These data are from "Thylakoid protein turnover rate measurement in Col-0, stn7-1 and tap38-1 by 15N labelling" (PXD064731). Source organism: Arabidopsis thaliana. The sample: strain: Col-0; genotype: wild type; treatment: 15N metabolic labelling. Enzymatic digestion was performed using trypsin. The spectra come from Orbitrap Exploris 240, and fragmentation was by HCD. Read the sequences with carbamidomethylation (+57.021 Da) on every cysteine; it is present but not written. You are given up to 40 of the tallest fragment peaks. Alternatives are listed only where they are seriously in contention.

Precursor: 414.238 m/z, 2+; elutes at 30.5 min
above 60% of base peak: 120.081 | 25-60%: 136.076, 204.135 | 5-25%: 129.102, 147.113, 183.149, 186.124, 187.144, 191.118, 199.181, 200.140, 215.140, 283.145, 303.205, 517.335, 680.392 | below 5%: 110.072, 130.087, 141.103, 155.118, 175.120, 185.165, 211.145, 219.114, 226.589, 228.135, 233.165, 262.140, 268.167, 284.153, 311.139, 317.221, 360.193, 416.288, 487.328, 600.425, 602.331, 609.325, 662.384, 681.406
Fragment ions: y1 (147.113); y2 (204.135); y3 (303.205); y4 (416.288); y5 (517.335); y6 (680.392); b2 (311.139); y1-H2O (129.102); y1-NH3 (130.087); y2-H2O (186.124); y6-H2O (662.384); a2 (283.145); int(TL-CO) (187.144); int(TL) (215.140); Imm-F (120.081); Imm-Y (136.076)
Candidate sequences:
  FYTLVGK (confidence 0.99)
PTMs: none; Matched intensity: 77%; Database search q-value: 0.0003